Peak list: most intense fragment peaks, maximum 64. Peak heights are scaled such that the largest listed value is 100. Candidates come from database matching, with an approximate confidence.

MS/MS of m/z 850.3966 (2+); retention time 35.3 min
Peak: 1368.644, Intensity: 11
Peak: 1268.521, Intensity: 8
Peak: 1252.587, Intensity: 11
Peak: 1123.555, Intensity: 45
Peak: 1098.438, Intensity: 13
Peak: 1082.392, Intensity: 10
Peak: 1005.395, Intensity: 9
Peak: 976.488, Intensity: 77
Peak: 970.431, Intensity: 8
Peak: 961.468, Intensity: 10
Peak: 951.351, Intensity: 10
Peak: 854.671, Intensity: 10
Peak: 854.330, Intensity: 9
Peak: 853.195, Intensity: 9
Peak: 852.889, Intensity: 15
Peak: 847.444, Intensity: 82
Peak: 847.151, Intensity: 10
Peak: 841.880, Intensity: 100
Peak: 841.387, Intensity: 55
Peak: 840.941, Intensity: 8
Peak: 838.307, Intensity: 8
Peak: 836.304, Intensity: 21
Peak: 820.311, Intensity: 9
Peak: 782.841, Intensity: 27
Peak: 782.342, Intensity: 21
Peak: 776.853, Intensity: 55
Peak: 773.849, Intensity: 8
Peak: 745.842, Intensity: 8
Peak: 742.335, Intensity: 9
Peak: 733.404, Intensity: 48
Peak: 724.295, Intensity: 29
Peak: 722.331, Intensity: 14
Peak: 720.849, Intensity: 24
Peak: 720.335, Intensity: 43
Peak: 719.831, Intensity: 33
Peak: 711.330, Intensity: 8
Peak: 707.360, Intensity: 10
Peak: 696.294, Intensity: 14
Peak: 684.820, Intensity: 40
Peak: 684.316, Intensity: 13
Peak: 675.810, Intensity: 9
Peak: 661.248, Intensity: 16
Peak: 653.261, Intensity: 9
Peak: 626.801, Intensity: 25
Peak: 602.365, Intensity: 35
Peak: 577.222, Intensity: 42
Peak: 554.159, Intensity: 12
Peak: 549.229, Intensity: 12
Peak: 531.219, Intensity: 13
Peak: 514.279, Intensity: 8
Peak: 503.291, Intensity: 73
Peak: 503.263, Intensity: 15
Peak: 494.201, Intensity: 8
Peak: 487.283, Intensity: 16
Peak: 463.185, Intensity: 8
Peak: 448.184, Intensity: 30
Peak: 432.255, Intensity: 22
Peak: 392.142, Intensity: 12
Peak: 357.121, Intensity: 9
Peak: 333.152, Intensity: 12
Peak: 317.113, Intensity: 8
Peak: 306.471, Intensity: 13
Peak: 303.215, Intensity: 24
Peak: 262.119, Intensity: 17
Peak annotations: y(2) +KR at 303.215, y(3) +E at 432.255, y(4) +A at 503.291, y(5) +V at 602.365, y(6) +M at 733.404, y(7) +N at 847.444, y(8) +E at 976.488, y(9) +F at 1123.555, y(10) +E at 1252.587, y(10)^2 at 626.801, y(11)^2 +D at 684.316, y(12)^2 +A at 719.831, y(13)^2 +N at 776.853, b(2) +FN at 262.119, b(3) +A at 333.152, b(4) +D at 448.184, b(5) +E at 577.222, b(6) +F at 724.295, b(9) +ENM at 1098.438, b(11) +VA at 1268.521, y(11)-NH3^2 at 675.810, y(12)-NH3^2 at 711.330, b(7)-NH3 at 836.304, a(5) at 549.229, a(6) at 696.294, precursor-H2O^2 at 841.387, precursor-NH3^2 at 841.880, int DEF at 392.142, int ADEF at 463.185, y(12)^2 isotope at 720.335
Assignment: FNADEFENMVAEKR (90%)
Mass error: +6.7 ppm
Intensity explained: 70%
Backbone bonds with an ion: 12 of 13
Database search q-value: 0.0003
Observed mass: 1698.779 Da

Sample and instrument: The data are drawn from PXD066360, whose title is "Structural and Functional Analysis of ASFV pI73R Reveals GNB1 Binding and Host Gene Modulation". The analysed material came from Sus scrofa domesticus. Sample details: strain: WSL (wild boar lung cell line); material: cells; genotype: overexpression of ASFV pI73R-GFP. Digestion enzyme: trypsin. Analysis was carried out on timsTOF Pro.